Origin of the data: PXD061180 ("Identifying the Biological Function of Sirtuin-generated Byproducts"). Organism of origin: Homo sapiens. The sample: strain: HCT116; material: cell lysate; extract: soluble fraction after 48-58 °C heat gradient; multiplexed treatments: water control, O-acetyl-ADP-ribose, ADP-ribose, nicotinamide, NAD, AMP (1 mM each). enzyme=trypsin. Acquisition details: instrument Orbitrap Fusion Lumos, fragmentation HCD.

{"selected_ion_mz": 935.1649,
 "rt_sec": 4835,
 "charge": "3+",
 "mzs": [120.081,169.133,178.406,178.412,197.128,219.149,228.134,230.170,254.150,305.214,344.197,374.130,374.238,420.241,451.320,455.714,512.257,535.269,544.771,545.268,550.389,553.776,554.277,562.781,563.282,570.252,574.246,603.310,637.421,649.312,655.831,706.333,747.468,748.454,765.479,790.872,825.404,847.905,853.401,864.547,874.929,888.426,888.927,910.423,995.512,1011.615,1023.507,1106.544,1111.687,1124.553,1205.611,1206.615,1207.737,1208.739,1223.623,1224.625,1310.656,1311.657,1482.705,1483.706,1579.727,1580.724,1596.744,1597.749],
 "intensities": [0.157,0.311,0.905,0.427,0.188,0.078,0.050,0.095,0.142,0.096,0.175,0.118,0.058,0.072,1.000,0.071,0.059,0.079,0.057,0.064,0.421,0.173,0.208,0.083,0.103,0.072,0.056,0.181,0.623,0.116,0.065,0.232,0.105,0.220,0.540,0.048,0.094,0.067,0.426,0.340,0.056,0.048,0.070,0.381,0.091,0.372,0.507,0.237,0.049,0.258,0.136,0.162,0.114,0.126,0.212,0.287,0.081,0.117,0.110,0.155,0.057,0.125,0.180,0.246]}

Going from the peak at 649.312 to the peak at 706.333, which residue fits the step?
Taking the difference yields 57.021, in agreement with glycine (G), residue mass 57.021.

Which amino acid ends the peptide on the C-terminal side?
Lysine (K).

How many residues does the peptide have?
Residues: 21.

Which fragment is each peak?
m/z 451.320: y_1+
m/z 550.389: y_2+
m/z 637.421: y_3+
m/z 765.479: y_4+
m/z 864.547: y_5+
m/z 1011.615: y_6+
m/z 1207.737: y_8+
m/z 420.241: b_1+
m/z 535.269: b_2+
m/z 649.312: b_3+
m/z 706.333: b_4+
m/z 853.401: b_5+
m/z 910.423: b_6+
m/z 1023.507: b_7+
m/z 1124.553: b_8+
m/z 1223.623: b_9+
m/z 1310.656: b_10+
m/z 1482.705: b_12+
m/z 1596.744: b_13+
m/z 747.468: y_4-H2O+
m/z 748.454: y_4-NH3+
m/z 374.238: y_4-H2O++
m/z 1106.544: b_8-H2O+
m/z 1205.611: b_9-H2O+
m/z 1579.727: b_13-NH3+
m/z 825.404: a_5+
m/z 995.512: a_7+
m/z 169.133: internal PV-CO
m/z 197.128: internal PV
m/z 228.134: internal VQ
m/z 344.197: internal PVF
m/z 374.130: internal SGDN
m/z 120.081: F immonium
m/z 305.214: whole tag
m/z 1206.615: b_9-H2O+ iso1
m/z 1208.739: y_8+ iso1
m/z 1224.625: b_9+ iso1
m/z 1311.657: b_10+ iso1
m/z 1483.706: b_12+ iso1
m/z 1597.749: b_13+ iso1

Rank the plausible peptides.
(+304.21)-DDNGFGLTVSGDNPVFVQSVK(+304.21) (prob. 99%)